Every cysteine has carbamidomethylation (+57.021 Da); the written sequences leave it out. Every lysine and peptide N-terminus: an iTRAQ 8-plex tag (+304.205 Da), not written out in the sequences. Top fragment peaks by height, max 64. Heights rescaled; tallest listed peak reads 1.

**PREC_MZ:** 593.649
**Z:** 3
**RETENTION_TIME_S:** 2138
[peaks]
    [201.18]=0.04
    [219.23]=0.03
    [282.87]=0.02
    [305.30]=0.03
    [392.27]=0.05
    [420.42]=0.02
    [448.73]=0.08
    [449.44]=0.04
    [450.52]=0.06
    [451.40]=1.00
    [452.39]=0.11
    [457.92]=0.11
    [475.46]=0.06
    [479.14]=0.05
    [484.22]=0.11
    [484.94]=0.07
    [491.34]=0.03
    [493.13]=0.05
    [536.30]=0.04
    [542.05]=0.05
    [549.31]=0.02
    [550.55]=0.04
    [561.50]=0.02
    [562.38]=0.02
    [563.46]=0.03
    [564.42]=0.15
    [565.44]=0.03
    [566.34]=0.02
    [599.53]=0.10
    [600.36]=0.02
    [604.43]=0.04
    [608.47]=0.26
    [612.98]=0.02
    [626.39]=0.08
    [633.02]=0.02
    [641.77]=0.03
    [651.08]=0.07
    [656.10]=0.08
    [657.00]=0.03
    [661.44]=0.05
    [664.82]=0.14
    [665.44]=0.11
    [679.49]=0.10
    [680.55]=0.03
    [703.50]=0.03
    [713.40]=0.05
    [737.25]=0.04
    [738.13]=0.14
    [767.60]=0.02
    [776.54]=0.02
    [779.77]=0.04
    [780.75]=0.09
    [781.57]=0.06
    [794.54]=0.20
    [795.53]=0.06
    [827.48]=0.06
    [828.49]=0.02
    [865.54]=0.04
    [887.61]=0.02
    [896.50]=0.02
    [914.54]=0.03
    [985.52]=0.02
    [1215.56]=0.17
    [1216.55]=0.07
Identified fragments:
451.40 y1
608.47 b9++ or b3-H2O
794.54 y4
1215.56 b9
564.42 y2
664.82 b10++
452.39 y1 13C
457.92 b6++
484.22 b7-H2O++
679.49 y3
599.53 b9-H2O++
626.39 b3
448.73 b6-H2O++
1216.55 b9 13C
651.08 y9++
795.53 y4 13C
827.48 b5
392.27 b1
713.40 b4
661.44 y3-H2O
865.54 y5
565.44 y2 13C
914.54 b6
680.55 y3 13C
282.87 y2++
776.54 y4-H2O
985.52 b7
896.50 b6-H2O
828.49 b5 13C
Proposed peptide: SSFSNSADDIK
Assignment confidence: near certain, 99%
Theoretical neutral mass: 1777.9308 Da
Matched intensity: 68%
Backbone bonds with an ion: 10 of 10
Source protein: Cbx5 protein (Cbx5, B2RYU7)
Neutral mass: 1777.925 Da

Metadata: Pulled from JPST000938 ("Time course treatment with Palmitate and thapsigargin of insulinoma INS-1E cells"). Species of origin: Rattus rattus. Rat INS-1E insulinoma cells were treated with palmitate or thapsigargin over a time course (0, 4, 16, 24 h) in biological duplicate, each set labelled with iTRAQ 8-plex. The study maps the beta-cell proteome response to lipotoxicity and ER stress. Recorded for this sample: material: INS-1E insulinoma cells; strain: INS-1E. The digesting enzyme was trypsin. Mass spectrometer: LTQ Orbitrap Velos. Fragmentation method: CID. Fragment masses are of low resolution, good to about 0.5 m/z.